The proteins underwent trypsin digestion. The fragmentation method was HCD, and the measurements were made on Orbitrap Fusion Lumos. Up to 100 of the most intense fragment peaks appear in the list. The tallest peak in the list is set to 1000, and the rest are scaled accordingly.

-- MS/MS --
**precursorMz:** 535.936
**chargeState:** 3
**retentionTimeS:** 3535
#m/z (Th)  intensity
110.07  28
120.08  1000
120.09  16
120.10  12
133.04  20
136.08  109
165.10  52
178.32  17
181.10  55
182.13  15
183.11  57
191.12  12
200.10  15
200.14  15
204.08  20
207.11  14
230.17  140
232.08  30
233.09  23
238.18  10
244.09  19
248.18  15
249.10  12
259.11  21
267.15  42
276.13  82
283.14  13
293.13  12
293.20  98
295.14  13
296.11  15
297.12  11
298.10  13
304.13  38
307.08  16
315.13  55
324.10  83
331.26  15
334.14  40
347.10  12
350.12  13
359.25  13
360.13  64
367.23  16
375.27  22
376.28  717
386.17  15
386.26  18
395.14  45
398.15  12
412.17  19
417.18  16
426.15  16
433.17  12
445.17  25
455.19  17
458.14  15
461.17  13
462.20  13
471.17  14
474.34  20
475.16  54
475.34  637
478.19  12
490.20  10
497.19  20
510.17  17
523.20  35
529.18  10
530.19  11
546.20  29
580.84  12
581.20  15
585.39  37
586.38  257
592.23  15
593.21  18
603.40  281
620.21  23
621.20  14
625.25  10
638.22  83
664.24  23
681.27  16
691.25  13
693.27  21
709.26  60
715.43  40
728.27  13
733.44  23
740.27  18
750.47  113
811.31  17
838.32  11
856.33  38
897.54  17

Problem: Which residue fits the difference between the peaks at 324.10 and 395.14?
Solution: The spacing of 71.04 matches alanine (A), whose residue mass is 71.04.

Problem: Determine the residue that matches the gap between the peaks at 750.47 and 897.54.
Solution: gap=147.07; residue=phenylalanine (F); residue mass=147.07

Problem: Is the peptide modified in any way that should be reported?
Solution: Yes, namely carbamidomethylation on C2 and a TMT 6/10/11-plex tag on K11.

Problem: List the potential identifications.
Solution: YC[+57.0215]AQDAFFQVK[+229.1629]
Estimated confidence: very strong

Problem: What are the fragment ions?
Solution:
m/z 120.08: imm F
m/z 376.28: y1
m/z 475.34: y2
m/z 603.40: y3
m/z 586.38: y3-NH3
m/z 230.17: whole tag
m/z 750.47: y4
m/z 136.08: imm Y
m/z 638.22: b5
m/z 324.10: b2
m/z 276.13: internal FQ
m/z 360.13: internal C[+57.0215]AQ
m/z 709.26: b6
m/z 315.13: internal AQD
m/z 475.16: internal C[+57.0215]AQD
m/z 395.14: b3
m/z 267.15: internal FF-CO
m/z 334.14: internal DAF
m/z 856.33: b7
m/z 585.39: y3-H2O
m/z 523.20: b4
m/z 232.08: internal C[+57.0215]A
m/z 733.44: y4-NH3
m/z 620.21: b5-H2O
m/z 204.08: internal C[+57.0215]A-CO
m/z 133.04: imm C(cam)
m/z 244.09: internal QD
m/z 897.54: y5
m/z 681.27: a6
m/z 367.23: y4-NH3^2
m/z 386.17: internal AQDA
m/z 200.10: internal AQ
m/z 296.11: a2
m/z 621.20: b5-NH3
m/z 691.25: b6-H2O
m/z 295.14: internal FF
m/z 462.20: internal QDAF
m/z 359.25: y1-NH3
m/z 838.32: b7-H2O
m/z 238.18: y2^2

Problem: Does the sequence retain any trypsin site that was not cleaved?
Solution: No, none.

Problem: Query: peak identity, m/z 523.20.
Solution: m/z 523.20 corresponds to b4, i.e. the first 4 residues (YCAQ), charge 1+.